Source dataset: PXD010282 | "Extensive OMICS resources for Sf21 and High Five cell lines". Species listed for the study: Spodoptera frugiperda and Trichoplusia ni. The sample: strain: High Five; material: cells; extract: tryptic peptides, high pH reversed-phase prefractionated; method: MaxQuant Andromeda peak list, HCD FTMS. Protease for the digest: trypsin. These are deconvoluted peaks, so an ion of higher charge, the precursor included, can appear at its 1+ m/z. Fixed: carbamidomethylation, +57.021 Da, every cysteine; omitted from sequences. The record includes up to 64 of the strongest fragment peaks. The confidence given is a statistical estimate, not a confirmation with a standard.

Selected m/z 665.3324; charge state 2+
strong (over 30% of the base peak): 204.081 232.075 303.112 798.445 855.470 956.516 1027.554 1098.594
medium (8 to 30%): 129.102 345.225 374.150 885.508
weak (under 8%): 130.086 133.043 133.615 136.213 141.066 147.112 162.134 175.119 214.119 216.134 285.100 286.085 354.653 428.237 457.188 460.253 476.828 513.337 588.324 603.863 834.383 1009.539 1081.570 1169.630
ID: CAAATGPLQDAVR
Probability correct: 0.99
Modifications: only the fixed ones
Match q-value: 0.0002
Order not fixed by the main ion series: P7-Q9, A11-V12
Ions assigned:
175.119,y1+
345.225,y3+
460.253,y4+
798.445,y7+
855.470,y8+
428.237,y8++
956.516,y9+
1027.554,y10+
1098.594,y11+
1169.630,y12+
232.075,b2+
303.112,b3+
374.150,b4+
1009.539,y10-H2O+
1081.570,y11-NH3+
285.100,b3-H2O+
457.188,b5-H2O+
133.043,a1+
204.081,a2+
214.119,AAA internal